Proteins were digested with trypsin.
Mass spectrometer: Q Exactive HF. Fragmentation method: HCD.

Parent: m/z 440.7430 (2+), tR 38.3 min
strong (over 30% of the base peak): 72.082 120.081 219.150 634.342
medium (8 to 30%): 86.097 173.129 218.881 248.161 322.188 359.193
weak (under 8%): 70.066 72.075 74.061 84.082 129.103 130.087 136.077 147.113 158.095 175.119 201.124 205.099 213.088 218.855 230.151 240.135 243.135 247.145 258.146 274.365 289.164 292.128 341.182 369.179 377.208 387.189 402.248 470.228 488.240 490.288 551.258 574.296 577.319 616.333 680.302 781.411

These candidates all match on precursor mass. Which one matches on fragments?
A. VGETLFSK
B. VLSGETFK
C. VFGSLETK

Answer: C
b and y ions matched in the spectrum: 3 for A, 2 for B and 9 for C.

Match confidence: 99%
Interpreted peaks:
147.113 y1
248.161 y2
377.208 y3
490.288 y4
577.319 y5
289.164 y5^2
634.342 y6
781.411 y7
247.145 b2
129.103 y1-H2O
130.087 y1-NH3
230.151 y2-H2O
359.193 y3-H2O
616.333 y6-H2O
219.150 a2
173.129 internal SL-CO
201.124 internal SL
205.099 internal FG
240.135 internal GSL-H2O
243.135 internal LE
258.146 internal GSL
292.128 internal FGS
387.189 internal GSLE
72.082 immonium V
74.061 immonium T
84.082 immonium K-NH3
86.097 immonium L/I
120.081 immonium F